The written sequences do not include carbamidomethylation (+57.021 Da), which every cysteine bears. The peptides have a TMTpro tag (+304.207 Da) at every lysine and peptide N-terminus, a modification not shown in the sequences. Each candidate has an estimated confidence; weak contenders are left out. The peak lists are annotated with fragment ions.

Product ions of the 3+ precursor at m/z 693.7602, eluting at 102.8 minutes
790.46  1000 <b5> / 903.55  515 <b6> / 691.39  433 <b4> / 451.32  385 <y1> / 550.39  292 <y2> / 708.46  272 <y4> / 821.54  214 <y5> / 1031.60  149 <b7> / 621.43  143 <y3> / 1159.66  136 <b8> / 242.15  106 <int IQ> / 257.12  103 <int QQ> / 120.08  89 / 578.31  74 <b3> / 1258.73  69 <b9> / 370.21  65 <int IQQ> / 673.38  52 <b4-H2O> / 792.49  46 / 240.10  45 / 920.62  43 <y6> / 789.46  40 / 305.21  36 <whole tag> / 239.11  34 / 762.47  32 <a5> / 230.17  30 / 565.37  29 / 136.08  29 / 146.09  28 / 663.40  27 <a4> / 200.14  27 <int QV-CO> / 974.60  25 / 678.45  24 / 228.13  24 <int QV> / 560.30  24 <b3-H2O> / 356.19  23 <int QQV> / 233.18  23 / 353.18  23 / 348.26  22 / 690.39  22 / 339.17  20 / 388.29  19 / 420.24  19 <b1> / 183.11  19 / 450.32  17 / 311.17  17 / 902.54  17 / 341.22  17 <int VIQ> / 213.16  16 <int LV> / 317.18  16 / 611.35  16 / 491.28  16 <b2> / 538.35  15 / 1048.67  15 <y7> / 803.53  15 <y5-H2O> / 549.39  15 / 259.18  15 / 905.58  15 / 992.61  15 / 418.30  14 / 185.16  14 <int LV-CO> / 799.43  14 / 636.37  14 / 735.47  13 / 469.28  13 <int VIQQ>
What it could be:
1. DASLVIQQVLSAVK | confident, 99%
PTMs: only the fixed ones
Precursor error: -0.4 ppm
Bond coverage: 13 of 13
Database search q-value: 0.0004
Taxon: Rattus norvegicus
Precursor neutral mass: 2078.259 Da
Order not shown by the fragments: none

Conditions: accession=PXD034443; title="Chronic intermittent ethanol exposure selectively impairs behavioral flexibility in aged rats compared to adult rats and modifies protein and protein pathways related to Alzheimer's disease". This one is from Rattus norvegicus. Conditions of this sample: material: hippocampus; time: aged (70 weeks old at start); tmt mix: ethanol gavage and water gavage rats; fraction: 23. The proteins underwent trypsin digestion. Analysis was carried out on Q Exactive HF.